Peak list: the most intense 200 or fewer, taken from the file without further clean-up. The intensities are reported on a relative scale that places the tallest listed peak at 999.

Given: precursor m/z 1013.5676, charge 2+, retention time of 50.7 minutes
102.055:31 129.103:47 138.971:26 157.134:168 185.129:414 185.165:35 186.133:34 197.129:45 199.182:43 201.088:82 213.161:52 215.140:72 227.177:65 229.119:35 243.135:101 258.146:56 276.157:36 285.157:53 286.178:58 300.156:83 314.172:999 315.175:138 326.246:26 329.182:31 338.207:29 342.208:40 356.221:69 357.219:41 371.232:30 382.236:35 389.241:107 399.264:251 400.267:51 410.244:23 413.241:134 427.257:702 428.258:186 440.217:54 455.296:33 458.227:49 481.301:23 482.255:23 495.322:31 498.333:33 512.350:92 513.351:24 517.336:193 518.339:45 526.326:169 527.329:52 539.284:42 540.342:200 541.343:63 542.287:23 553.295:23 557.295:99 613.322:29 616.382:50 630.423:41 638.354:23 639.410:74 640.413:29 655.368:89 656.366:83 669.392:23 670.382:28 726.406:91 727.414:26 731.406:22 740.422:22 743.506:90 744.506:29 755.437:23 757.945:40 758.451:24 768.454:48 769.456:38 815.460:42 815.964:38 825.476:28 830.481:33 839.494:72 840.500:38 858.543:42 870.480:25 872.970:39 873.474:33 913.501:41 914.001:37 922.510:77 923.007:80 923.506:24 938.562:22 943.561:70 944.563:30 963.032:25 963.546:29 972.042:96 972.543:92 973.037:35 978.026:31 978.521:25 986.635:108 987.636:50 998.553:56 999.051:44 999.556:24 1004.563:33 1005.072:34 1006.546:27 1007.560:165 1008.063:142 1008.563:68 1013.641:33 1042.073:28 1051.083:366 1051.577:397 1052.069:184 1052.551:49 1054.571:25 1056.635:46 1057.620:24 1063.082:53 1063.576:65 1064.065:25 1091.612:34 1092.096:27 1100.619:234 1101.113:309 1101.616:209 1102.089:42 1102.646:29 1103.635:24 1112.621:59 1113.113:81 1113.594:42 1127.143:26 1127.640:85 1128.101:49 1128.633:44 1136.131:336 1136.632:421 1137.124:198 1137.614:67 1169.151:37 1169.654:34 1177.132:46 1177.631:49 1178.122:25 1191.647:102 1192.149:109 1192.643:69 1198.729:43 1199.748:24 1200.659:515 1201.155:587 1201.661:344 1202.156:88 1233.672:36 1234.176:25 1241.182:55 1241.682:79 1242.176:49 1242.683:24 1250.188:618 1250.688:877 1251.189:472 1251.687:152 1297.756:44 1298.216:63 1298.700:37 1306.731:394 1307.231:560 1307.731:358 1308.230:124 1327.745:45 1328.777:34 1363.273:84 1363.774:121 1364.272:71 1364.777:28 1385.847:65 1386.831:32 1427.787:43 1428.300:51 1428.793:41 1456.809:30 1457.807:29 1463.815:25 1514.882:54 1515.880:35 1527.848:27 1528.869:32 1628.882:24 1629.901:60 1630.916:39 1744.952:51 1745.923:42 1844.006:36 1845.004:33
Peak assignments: 616.382 y6; 731.406 y7 +D; 830.481 y8 +V; 943.561 y9 +I; 1056.635 y10 +I; 1198.729 y12 +AA; 1327.745 y13 +E; 1456.809 y14 +E; 1527.848 y15 +A; 1628.882 y16 +T; 285.157 b3 +QGV; 357.219 y3-H2O; 482.255 b5-NH3; 553.295 b6-NH3; 1004.563 prec-H2O++; 102.055 immonium E; 944.563 y9 isotope; 1005.072 prec-H2O++ isotope; 1457.807 y14 isotope
Candidate sequences:
1) QGVLTAEEAAIIVDGLATVR - 0.65
Precursor neutral mass: 2025.121 Da
Further peaks fit a co-eluting peptide: LAEIIVEAVSAVVDDEGKVDKDLIKIEK, charge 3, m/z 1013.57; its peaks: 185.129 b2; 276.157 y2; 314.172 b3; 389.241 y3; 427.257 b4; 517.336 y4; 540.342 b5; 630.423 y5; 639.410 b6; 743.506 y6; 768.454 b7; 839.494 b8; 938.562 b9; 986.635 y8; 1385.847 y12; 1514.882 y13; 1744.952 y15; 1844.006 y16

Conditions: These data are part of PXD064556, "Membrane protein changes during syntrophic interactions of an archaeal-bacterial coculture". Organisms in this study: Nitratidesulfovibrio vulgaris str. Hildenborough and Methanococcus maripaludis S2. Conditions of this sample: material: whole cells; medium: CCMA medium, anaerobic, 37 °C; time: stationary phase. Enzyme used for proteolysis: trypsin. Measured on Orbitrap Exploris 480 (HCD).